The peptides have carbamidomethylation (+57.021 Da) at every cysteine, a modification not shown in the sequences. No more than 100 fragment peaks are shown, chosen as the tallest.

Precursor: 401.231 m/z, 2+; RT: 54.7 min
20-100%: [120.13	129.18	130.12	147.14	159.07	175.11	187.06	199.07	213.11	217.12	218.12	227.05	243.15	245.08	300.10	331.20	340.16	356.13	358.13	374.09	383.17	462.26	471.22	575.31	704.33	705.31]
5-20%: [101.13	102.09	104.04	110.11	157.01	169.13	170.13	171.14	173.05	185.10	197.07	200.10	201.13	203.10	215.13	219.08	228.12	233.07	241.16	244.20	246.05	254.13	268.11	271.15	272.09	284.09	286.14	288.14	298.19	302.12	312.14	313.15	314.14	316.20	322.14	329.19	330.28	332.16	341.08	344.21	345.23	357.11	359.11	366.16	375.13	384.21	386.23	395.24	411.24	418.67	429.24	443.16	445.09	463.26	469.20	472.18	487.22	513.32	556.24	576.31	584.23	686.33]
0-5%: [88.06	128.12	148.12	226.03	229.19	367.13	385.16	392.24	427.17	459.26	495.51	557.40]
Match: PEIMLAK
Certainty: firm
Mods: none
Chemical formula: C36H64N8O10S
Theoretical neutral mass: 800.4466 Da
Matched intensity: 43%
Bonds covered: 6 of 6
From protein: Nebulin (NEB, P20929)
Protein positions: 3713-3719
Marked peaks:
104.04  imm M
147.14  y1
199.07  a2
218.12  y2
227.05  b2
312.14  a3
322.14  b3-H2O
331.20  y3
340.16  b3
462.26  y4
463.26  y4 iso1
471.22  b4
472.18  b4 iso1
575.31  y5
576.31  y5 iso1
584.23  b5
686.33  y6-H2O
704.33  y6
705.31  y6 iso1

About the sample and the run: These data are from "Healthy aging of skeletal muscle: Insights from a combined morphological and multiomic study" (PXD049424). The sample was prepared from Homo sapiens. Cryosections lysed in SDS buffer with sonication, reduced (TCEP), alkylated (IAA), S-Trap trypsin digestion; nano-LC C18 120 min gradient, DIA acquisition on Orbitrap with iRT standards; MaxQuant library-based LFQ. Protein digestion was performed with trypsin. Peptides were fragmented with HCD and the spectra were recorded on Orbitrap Fusion Lumos. MS2 resolution: low (0.5 m/z tolerance).